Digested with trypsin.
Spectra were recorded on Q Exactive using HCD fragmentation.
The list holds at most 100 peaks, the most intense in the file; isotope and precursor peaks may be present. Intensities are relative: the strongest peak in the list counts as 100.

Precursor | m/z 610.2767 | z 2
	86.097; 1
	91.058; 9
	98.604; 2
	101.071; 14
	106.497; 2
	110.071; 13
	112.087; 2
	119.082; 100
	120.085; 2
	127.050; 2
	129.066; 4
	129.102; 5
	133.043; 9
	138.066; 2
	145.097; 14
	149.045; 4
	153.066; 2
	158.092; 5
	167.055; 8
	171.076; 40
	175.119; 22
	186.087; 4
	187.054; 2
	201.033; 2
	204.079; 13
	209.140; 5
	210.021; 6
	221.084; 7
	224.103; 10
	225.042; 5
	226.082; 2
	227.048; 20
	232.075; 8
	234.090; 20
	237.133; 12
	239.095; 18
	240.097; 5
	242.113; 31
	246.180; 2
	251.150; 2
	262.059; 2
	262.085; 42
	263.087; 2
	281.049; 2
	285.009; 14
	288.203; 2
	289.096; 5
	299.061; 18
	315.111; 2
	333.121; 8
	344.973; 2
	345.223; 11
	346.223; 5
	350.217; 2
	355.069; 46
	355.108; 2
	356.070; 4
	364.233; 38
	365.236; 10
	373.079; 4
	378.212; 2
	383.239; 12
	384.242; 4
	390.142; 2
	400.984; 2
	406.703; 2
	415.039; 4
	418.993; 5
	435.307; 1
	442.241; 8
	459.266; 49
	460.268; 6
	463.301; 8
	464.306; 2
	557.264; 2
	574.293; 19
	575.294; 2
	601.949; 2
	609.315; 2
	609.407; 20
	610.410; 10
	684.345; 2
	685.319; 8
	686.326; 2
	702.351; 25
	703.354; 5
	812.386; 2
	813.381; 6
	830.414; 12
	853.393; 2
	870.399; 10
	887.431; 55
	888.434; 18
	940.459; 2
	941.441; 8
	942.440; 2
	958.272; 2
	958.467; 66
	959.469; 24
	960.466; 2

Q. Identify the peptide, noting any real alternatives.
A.
* TC[+57.0215]AGQQDNGIR (prob. 99%)

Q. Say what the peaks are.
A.
86.097 → Imm-L/I
101.071 → Imm-Q
112.087 → Imm-R-NH3
129.066 → int. AG
133.043 → Imm-C(cam)
158.092 → y1-NH3
175.119 → y1
186.087 → int. GQ
204.079 → int. C[+57.0215]A-CO
232.075 → int. C[+57.0215]A
234.090 → a2
262.085 → b2
263.087 → b2 iso1
288.203 → y2
289.096 → int. C[+57.0215]AG
315.111 → b3-H2O
333.121 → b3
345.223 → y3
346.223 → y3 iso1
390.142 → b4
406.703 → y7-H2O++
442.241 → y4-NH3
459.266 → y4
460.268 → y4 iso1
557.264 → y5-NH3
574.293 → y5
575.294 → y5 iso1
684.345 → y6-H2O
685.319 → y6-NH3
686.326 → y6-NH3 iso1
702.351 → y6
703.354 → y6 iso1
813.381 → y7-NH3
830.414 → y7
870.399 → y8-NH3
887.431 → y8
888.434 → y8 iso1
940.459 → y9-H2O
941.441 → y9-NH3
942.440 → y9-NH3 iso1
958.467 → y9
959.469 → y9 iso1
960.466 → y9 iso2

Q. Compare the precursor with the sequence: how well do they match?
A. The m/z should be 610.2778 in theory, so the error is -1.9 ppm.

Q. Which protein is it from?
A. Cartilage intermediate layer protein 1 (CILP, O75339), residues 436 to 446.